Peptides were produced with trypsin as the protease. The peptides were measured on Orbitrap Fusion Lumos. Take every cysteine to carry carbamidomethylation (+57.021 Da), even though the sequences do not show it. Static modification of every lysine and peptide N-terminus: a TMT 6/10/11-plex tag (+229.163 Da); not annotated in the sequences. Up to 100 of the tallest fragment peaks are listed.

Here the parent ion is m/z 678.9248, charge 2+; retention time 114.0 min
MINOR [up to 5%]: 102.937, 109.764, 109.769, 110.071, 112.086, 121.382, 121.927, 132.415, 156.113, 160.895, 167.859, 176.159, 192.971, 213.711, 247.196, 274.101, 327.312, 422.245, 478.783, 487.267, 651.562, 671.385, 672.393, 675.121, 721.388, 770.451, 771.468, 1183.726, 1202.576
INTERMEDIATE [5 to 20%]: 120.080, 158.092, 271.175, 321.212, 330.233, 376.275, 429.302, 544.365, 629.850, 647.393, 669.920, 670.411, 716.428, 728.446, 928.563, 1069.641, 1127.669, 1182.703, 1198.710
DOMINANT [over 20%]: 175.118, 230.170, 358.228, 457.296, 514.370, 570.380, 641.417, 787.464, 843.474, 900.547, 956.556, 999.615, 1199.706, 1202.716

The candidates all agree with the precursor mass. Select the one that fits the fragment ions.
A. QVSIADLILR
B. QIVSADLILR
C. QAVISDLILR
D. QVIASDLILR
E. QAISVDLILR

D - QVIASDLILR.

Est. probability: 0.99
What each peak is:
immonium R-NH3: 112.086
y1-NH3: 158.092
y1: 175.118
intact tag: 230.170
y2-NH3: 271.175
int ASD: 274.101
a1: 330.233
b1: 358.228
a2: 429.302
b2: 457.296
y4: 514.370
b3: 570.380
b4: 641.417
p-H2O++: 669.920
p-NH3++: 670.411
y6: 716.428
b5: 728.446
y7: 787.464
b6: 843.474
y8: 900.547
a7: 928.563
b7: 956.556
y9: 999.615
b8: 1069.641